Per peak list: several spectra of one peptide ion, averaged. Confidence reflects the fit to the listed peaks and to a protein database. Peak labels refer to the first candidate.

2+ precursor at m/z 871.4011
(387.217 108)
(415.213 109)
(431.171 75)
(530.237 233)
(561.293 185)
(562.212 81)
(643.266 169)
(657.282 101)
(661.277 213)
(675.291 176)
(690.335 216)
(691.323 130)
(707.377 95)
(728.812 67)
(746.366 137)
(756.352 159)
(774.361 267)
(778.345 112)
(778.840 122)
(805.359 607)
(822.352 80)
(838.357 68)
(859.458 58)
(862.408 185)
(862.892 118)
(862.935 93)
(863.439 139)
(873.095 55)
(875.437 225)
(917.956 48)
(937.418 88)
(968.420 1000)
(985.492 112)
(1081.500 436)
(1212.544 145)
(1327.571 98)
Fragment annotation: a4 = 387.217; b4 = 415.213; int(SVED) = 431.171; b5 = 530.237; y5 = 561.293; b6-H2O = 643.266; b6 = 661.277; y6 = 690.335; y12²⁺ = 728.812; a7 = 746.366; b7-H2O = 756.352; b7 = 774.361; y13²⁺ = 778.345; y13²⁺ M+1 = 778.840; y7 = 805.359; b8 = 937.418; y8 = 968.420; y9 = 1081.500; y10 = 1212.544; y11 = 1327.571
Rank 1: VSVEDMLYDESDIAR
Match probability: 99%
Modifications: none
Monoisotopic mass: 1740.7876 Da
Matched intensity: 72%
Residues whose order the peaks leave open: V1-S2, S11-R15

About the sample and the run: This sample is of Zea mays origin. The peptide ions were fragmented by CID.